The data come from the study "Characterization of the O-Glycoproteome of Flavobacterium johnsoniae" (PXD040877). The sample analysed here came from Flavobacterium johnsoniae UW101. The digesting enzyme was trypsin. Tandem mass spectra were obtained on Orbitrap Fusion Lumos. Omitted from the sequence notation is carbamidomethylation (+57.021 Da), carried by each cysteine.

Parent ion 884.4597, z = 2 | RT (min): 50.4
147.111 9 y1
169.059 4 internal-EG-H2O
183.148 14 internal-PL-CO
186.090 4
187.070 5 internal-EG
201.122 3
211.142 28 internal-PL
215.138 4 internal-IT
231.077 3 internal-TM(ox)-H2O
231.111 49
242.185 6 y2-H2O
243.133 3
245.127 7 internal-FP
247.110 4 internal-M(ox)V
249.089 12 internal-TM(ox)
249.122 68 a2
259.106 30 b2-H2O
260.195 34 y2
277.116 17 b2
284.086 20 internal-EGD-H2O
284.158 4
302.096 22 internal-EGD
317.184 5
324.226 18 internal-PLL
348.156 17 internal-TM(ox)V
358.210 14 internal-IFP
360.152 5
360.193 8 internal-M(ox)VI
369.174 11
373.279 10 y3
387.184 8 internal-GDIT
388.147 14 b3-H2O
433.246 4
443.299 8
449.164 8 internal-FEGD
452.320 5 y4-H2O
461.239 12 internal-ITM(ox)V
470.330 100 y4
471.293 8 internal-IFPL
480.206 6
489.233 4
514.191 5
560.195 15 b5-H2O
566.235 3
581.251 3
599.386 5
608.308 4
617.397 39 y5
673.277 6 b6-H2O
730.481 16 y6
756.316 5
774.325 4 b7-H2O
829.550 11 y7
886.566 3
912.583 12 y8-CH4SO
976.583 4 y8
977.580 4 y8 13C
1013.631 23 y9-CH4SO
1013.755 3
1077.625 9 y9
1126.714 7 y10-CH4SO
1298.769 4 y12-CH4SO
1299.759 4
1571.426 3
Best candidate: EFEGDITM(ox)VIFPLLK
How sure: confident
Mass error: -6.6 ppm
Backbone bonds with an ion: 10 of 14
Source protein: Arginine--tRNA ligase (argS, A5FND6)
Position in protein: 34-48
Observed mass: 1766.905 Da
Residues whose order the peaks leave open: E1-F2, E3-I6